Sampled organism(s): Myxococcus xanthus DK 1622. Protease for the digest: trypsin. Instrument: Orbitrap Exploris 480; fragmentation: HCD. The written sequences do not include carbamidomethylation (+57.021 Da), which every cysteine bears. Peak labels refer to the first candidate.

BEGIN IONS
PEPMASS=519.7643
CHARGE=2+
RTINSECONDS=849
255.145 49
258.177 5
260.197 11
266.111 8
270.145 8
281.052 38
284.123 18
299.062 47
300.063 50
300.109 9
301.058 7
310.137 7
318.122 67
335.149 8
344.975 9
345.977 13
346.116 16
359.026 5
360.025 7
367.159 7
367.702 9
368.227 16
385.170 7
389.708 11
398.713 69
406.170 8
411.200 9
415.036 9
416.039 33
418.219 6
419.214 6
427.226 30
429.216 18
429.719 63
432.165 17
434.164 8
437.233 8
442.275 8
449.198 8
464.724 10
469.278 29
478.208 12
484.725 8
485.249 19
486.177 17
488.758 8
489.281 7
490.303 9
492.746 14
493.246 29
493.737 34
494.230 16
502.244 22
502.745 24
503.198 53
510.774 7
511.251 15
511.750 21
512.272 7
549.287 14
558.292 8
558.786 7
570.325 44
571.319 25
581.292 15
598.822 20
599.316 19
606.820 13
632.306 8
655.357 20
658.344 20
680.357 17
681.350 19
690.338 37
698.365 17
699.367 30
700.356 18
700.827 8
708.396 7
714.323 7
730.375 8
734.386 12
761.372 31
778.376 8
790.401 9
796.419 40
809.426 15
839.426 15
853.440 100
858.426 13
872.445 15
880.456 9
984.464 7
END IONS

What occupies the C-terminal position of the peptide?
H, that is, histidine.

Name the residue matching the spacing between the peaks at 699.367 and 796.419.
The spacing comes out at 97.052. That corresponds to proline (P), residue mass 97.053.

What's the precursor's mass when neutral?
1037.514 Da, found by subtracting 1.00728 from the m/z and multiplying the difference by 2.

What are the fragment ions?
255.145 y2; 266.111 int(GPE-H2O); 284.123 int(GPE); 368.227 y3; 385.170 int(GPET); 389.708 y7-H2O^2; 398.713 y7^2; 418.219 y8-H2O^2; 427.226 y8^2; 469.278 y4; 511.251 precursor-NH3^2; 570.325 y5; 681.350 y6-H2O; 699.367 y6; 796.419 y7; 853.440 y8

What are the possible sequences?
GQGPETTIVH (secure)

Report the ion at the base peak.
At m/z 853.440: y8, corresponding to the last 8 residues (GPETTIVH), charge 1+.

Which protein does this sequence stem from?
Biotin carboxyl carrier protein of acetyl-CoA carboxylase (BHS09_28860, A0AAE6KUQ6), residues 65 to 74; number of other genes with the same peptide: 1.

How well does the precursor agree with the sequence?
The calculated m/z equals 519.7644; accordingly, the error equals -0.1 ppm.

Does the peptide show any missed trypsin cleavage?
No, none.